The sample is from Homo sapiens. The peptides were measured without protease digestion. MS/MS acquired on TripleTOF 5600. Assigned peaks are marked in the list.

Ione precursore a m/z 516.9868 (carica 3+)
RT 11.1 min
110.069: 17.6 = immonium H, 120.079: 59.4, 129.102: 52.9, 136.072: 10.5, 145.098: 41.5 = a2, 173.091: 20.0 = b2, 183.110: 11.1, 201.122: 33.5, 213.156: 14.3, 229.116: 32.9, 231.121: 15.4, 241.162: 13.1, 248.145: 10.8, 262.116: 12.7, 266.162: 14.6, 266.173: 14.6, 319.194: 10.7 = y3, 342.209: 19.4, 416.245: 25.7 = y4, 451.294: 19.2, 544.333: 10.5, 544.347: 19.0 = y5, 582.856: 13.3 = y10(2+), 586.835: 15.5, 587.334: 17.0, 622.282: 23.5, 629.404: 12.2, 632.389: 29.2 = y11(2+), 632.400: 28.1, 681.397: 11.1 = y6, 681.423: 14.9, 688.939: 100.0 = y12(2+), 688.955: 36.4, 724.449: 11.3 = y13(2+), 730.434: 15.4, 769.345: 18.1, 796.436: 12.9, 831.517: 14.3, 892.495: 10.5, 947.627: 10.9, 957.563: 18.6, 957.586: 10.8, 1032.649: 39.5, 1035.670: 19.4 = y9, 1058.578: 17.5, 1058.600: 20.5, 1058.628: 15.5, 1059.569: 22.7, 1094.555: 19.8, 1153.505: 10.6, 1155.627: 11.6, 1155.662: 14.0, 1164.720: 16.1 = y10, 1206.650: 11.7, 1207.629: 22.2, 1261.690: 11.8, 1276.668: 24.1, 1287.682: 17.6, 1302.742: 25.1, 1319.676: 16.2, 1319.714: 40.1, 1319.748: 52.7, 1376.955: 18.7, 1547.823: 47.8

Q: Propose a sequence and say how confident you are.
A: TALVELLKHKPKAT
Confidence in the match: 99%
Alternatives: none

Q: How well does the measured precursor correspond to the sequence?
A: With a calculated m/z of 516.9872, the error comes to -0.9 ppm.

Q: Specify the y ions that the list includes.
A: y3, y4, y5, y6, y9, y10, y11, y12 and y13.

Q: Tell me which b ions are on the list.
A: b2.